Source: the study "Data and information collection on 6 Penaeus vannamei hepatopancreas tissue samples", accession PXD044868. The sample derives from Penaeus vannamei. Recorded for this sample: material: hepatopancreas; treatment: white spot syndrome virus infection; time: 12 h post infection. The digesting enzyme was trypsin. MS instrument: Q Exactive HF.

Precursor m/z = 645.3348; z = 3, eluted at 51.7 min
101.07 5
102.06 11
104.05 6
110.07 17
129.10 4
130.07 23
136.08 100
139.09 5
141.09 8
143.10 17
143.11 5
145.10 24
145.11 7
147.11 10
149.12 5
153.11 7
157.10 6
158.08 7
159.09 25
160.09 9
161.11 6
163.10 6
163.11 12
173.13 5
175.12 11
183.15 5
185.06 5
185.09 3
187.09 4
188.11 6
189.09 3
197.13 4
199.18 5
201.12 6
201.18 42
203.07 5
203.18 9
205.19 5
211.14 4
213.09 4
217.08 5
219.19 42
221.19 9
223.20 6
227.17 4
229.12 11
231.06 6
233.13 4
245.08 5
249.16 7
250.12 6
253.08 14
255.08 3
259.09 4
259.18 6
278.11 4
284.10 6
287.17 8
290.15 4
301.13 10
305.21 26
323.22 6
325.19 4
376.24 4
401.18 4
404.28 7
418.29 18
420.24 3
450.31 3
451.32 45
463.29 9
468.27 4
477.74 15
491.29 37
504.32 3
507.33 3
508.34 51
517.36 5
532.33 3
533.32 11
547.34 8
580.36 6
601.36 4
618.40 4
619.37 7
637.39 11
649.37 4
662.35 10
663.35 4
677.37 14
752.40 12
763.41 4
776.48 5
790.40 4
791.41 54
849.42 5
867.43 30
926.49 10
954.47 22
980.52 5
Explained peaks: imm(E) (102.06) | imm(Y) (136.08) | imm(W) (159.09) | tag ion (305.21) | y1 (451.32) | a1 (463.29) | b1 (491.29) | y2 (508.34) | y3-18 (619.37) | y3 (637.39) | a2 (649.37) | b2 (677.37) | y4 (752.40) | a3 (763.41) | b3 (791.41) | y5-18 (849.42) | y5 (867.43) | b4 (954.47) | y6 (980.52)
Top hit: [iTRAQ8plex]-WWNYIDDEGK[iTRAQ8plex]
Confidence in the match: 99%
Other possibilities: -
PTMs: an iTRAQ 8-plex tag on the N-terminus and an iTRAQ 8-plex tag on K10
Matched intensity: 43%
Cleavages seen: 9 of 9
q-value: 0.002
From protein: Golgi apparatus membrane protein TVP23 homolog (C7M84_018122, A0A423SI98)
Species: Penaeus vannamei
Residues the ladder does not order: none